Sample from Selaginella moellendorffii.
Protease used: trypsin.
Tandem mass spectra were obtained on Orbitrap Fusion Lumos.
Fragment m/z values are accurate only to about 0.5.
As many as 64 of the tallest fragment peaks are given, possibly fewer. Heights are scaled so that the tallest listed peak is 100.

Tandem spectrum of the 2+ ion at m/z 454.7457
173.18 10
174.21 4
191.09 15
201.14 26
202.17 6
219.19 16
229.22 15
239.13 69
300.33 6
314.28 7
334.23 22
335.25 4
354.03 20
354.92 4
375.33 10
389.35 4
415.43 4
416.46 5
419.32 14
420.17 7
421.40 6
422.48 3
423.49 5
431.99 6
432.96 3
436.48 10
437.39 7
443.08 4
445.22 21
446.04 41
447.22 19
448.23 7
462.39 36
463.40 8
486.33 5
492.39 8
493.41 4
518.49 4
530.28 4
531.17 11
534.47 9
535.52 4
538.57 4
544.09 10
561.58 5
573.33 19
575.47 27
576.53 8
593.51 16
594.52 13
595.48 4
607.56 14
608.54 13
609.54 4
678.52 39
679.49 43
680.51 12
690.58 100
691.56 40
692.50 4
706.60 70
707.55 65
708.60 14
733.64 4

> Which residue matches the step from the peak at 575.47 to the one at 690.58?
Difference 115.11, in line with aspartate (D) (residue mass 115.03).

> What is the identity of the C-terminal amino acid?
Residue: arginine (R).

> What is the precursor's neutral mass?
M = (m/z − 1.00728) × 2 = 907.477 Da.

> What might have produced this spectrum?
AFDLSSLR
Posterior probability: 99%

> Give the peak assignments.
y6 690.58; precursor-18^2 446.04; y6+i 691.56; y4 462.39; y5 575.47; b2-18 201.14; b3 334.23; b2 219.19; y7^2 or a4 419.32; y3 375.33; b5 534.47; y4+i 463.40; y5+i 576.53; b5+i 535.52

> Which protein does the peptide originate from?
4-coumarate--CoA ligase (SELMODRAFT_157069, D8SP41), residues 281 to 288 (not unique: other genes encoding it, 1).

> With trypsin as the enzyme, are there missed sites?
No site was missed.